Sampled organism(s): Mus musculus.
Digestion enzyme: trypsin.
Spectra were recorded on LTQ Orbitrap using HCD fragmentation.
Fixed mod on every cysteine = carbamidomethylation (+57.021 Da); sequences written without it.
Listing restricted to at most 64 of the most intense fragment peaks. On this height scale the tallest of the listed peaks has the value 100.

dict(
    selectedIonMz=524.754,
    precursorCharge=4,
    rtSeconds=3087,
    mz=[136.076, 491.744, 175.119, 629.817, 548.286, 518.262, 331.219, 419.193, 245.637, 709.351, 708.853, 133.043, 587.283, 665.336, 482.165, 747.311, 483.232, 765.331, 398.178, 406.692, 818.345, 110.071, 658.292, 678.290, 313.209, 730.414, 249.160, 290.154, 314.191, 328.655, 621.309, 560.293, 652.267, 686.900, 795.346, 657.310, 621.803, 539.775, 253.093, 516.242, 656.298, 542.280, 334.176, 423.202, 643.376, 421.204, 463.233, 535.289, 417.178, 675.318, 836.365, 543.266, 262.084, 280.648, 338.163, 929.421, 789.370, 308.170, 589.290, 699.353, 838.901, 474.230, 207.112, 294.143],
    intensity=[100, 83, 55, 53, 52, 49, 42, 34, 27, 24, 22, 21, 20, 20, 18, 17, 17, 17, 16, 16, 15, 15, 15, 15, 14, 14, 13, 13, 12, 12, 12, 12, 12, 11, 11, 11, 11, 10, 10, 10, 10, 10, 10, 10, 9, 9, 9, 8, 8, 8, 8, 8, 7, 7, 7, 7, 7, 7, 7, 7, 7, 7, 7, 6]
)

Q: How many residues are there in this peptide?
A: The peptide has 17 residues.

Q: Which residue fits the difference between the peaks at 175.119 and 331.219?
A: Observed difference: 156.100. Matching residue: arginine (R). Residue mass: 156.101.

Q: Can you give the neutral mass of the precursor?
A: Result 2094.987 Da; calc: (m/z − 1.00728) × 4.

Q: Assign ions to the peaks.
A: {"175.119": "y(1)+ +R", "331.219": "y(2)+ +R", "560.293": "y(4)+ +ND", "280.648": "y(4)++", "675.318": "y(5)+ +D", "338.163": "y(5)++", "406.692": "y(6)++ +H", "463.233": "y(7)++ +L", "491.744": "y(8)++ +G", "548.286": "y(9)++ +L", "629.817": "y(10)++ +Y", "665.336": "y(11)++ +A", "708.853": "y(12)++ +S", "421.204": "b(3)+ +[+32.0564]-VCE", "313.209": "y(2)-H2O+", "314.191": "y(2)-NH3+", "542.280": "y(4)-H2O+", "543.266": "y(4)-NH3+", "657.310": "y(5)-H2O+", "658.292": "y(5)-NH3+", "795.346": "y(6)-NH3+", "398.178": "y(6)-NH3++", "483.232": "y(8)-NH3++", "539.775": "y(9)-NH3++", "621.309": "y(10)-NH3++", "253.093": "int HD", "308.170": "int GLH", "334.176": "int YLG", "482.165": "int HDND", "110.071": "immonium H", "133.043": "immonium C(cam)", "136.076": "immonium Y", "709.351": "y(12)++ isotope"}

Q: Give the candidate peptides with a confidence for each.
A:
1) [+32.0564]-VCEVCSAYLGLHDNDRR (prob. 0.90)

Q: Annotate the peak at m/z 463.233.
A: It is y(7)++ at m/z 463.233: the last 7 residues (LHDNDRR), charge 2+.

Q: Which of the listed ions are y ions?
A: y1, y2, y4, y5, y6, y7, y8, y9, y10, y11 and y12.

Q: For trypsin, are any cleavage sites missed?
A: After R16; 1 in total.

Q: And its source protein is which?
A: Putative RNA-binding protein Luc7-like 1 (Luc7l, Q9CYI4), residues 189 to 205; it is shared, with other genes numbering 1.